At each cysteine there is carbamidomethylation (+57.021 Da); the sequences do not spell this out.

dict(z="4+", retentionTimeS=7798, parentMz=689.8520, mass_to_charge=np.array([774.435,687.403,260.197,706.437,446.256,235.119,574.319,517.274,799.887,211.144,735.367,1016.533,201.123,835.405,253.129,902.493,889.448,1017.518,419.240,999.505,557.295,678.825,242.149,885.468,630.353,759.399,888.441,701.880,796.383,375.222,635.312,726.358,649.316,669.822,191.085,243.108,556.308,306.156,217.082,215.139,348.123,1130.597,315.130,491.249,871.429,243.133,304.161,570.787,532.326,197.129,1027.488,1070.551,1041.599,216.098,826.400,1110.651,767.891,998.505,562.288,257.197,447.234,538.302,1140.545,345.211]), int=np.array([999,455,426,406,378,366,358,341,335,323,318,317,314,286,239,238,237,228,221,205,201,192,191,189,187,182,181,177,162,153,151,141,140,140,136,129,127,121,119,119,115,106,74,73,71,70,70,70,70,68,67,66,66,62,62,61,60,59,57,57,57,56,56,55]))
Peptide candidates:
#1 KKHELEM[Oxidation]DLESLEAANQSLQADLK, very high, 99%
Molecular formula: C116H194N32O43S
Error: +3.3 ppm
Matched intensity: 60%
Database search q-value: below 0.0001
Source protein: Unconventional myosin-XVIIIa (Myo18a, Q9JMH9)
Position in protein: 1896-1919
Taxon: Mus musculus
Observed mass: 2755.379 Da
Residues whose order the peaks leave open: H3-D8, L23-K24
Matched peaks: 201.123 -> int. SL, 215.139 -> int. EL-CO, 216.098 -> int. QS, 217.082 -> int. ES, 242.149 -> int. LQ, 243.108 -> int. NQ, 243.133 -> int. EL, 257.197 -> b2, 260.197 -> y2, 315.130 -> int. QAD, 375.222 -> y3, 446.256 -> y4, 556.308 -> y5-H2O, 557.295 -> y5-NH3, 570.787 -> b9^2, 574.319 -> y5, 635.312 -> b10^2, 669.822 -> b11-H2O^2, 678.825 -> b11^2, 687.403 -> y6, 726.358 -> b12-H2O^2, 735.367 -> b12^2, 774.435 -> y7, 799.887 -> b13^2, 826.400 -> b14-H2O^2, 835.405 -> b14^2, 885.468 -> y8-NH3, 902.493 -> y8, 999.505 -> y9-NH3, 1016.533 -> y9, 1027.488 -> b8, 1070.551 -> y10-NH3

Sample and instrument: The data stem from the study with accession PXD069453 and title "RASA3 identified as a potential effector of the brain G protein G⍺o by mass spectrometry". The sample is from Mus musculus. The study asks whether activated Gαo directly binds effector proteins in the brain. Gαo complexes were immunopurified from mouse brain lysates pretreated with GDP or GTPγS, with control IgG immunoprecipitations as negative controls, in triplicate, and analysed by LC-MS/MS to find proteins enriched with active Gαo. Sample conditions: material: whole brain lysate immunoprecipitate; treatment: anti-Gαo IP, GDP; dose: 100 µM nucleotide; extract: gel plug in-gel tryptic digest. The sample was digested using trypsin. Mass spectrometer used: Q Exactive Plus.